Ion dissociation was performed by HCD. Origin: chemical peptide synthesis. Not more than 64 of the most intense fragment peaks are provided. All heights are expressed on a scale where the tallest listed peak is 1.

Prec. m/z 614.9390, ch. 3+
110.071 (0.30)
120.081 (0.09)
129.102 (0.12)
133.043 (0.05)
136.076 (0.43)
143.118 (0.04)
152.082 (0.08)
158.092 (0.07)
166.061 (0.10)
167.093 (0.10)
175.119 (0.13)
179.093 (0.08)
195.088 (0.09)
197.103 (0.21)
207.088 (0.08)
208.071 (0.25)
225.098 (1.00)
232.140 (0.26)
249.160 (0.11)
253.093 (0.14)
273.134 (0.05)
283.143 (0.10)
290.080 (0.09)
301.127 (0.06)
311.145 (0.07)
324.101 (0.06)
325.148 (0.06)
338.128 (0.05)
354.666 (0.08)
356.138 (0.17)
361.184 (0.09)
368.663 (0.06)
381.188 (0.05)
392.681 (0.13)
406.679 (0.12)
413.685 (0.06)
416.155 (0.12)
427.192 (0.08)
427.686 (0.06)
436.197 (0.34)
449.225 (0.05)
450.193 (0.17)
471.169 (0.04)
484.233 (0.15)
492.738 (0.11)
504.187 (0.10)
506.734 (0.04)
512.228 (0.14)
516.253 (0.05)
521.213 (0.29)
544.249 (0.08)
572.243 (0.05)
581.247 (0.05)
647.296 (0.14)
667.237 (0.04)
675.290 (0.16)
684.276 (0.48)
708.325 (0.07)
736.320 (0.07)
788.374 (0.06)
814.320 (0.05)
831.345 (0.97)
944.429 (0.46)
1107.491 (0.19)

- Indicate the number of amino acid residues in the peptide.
  14 residues in total.

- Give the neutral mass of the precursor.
  With 1.00728 as the proton mass, (m/z − 1.00728) × 3 = 1841.795 Da.

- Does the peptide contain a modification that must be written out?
  Modified: yes (carbamidomethylation on C11).

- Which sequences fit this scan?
  SHMKDHYIFYC[Carbamidomethyl]EGR
Reliability: 99%
Also possible: none

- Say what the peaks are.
  110.071: imm(H); 120.081: imm(F); 133.043: imm(C(cam)); 136.076: imm(Y); 158.092: y1-NH3; 175.119: y1; 197.103: a2; 207.088: b2-H2O; 225.098: b2; 232.140: y2; 253.093: DH internal; 273.134: HY-CO internal; 290.080: C[Carbamidomethyl]E internal; 301.127: HY internal; 324.101: YC[Carbamidomethyl] internal; 338.128: b3-H2O; 356.138: b3; 361.184: y3; 368.663: b6++; 381.188: KDH internal; 416.155: DHY internal; 450.193: b7++; 471.169: FYC[Carbamidomethyl] internal; 484.233: b4; 504.187: y4-NH3; 506.734: b8++; 512.228: HMKD internal; 521.213: y4; 544.249: KDHY internal; 581.247: b5-H2O; 684.276: y5; 708.325: a6; 736.320: b6; 814.320: y6-NH3; 831.345: y6; 944.429: y7; 1107.491: y8

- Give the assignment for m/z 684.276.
  The annotation at m/z 684.276 is y5, which stands for the last 5 residues (YCEGR), charge 1+.

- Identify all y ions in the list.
  y1, y2, y3, y4, y5, y6, y7 and y8.